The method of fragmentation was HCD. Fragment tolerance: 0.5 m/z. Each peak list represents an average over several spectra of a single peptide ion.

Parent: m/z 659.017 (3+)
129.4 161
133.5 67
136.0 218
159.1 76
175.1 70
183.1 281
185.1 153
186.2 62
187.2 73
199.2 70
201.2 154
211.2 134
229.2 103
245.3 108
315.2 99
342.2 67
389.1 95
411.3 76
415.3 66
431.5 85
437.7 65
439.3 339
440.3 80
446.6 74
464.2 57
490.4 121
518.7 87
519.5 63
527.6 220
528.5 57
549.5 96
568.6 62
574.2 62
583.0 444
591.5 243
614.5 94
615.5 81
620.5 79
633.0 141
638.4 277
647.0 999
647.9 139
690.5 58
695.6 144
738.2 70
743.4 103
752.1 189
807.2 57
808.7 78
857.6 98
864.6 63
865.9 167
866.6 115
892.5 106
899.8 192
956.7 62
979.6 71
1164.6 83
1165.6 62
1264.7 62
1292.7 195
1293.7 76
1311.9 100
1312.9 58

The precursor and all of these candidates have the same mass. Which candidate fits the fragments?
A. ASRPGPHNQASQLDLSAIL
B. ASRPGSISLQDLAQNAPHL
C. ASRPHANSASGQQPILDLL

The answer is C. Ion types: b and y; matched: 4 for A, 4 for B and 19 for C.

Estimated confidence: 99%
Fragment assignments: 647.0: b13++; 583.0: b12++; 1292.7: b13+; 752.1: b15++; 865.9: b17++; 695.6: b14++; 490.4: b10++; 245.3: y2+; 892.5: b9+; 315.2: b3+; 549.5: b5+; 389.1: b12+++; 518.7: b11++; 1164.6: b12+; 620.5: b6+; 808.7: b16++; 1293.7: b13+ iso1; 411.3: b8++; 159.1: b2+; 979.6: b10+; 342.2: y3-H2O+; 1165.6: b12+ iso1